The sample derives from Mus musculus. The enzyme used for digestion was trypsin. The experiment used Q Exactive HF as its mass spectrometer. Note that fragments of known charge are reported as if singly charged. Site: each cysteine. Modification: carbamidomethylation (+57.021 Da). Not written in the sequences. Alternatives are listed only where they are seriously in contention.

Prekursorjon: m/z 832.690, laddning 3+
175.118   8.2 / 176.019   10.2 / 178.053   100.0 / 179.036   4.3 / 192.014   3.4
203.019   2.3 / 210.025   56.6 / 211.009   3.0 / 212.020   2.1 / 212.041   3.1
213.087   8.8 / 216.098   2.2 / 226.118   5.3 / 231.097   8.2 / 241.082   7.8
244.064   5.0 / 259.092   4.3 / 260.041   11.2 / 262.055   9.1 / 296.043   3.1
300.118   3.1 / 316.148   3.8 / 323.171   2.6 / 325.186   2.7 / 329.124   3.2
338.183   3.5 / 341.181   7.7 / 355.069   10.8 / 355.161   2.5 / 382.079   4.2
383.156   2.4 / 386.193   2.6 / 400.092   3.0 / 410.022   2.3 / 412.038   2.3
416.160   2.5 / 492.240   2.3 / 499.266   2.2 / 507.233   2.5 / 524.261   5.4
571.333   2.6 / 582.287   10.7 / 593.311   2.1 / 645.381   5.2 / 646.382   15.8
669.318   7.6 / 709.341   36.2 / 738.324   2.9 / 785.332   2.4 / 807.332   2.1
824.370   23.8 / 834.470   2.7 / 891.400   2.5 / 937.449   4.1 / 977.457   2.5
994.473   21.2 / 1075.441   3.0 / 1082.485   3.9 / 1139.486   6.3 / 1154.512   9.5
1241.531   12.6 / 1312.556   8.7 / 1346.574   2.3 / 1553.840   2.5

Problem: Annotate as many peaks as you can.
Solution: {"y5": 709.341, "y6": 824.370, "y8": 994.473, "y10": 1241.531, "internal PDKPGS": 582.287, "y9": 1154.512, "y11": 1312.556, "a2": 231.097, "y1": 175.118, "b2-H2O": 241.082, "internal PDK": 341.181, "y3": 524.261, "b2": 259.092, "y7": 937.449, "y2": 338.183, "internal SPD": 300.118, "internal SPCA": 416.160, "y8-NH3": 977.457, "y3-NH3": 507.233, "y13^2": 785.332, "y6-NH3": 807.332}

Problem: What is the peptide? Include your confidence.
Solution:
1. EESPDKPGSPCASCGLDGQWYR | 0.99

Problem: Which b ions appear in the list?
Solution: b2.

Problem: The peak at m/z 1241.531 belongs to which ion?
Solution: The ion y10 gives the peak at m/z 1241.531; it corresponds to the last 10 residues (SCGLDGQWYR), charge 1+.

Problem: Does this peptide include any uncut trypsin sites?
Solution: No missed sites.

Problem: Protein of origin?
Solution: Tudor domain-containing protein 6 (Tdrd6, P61407), residues 306 to 327.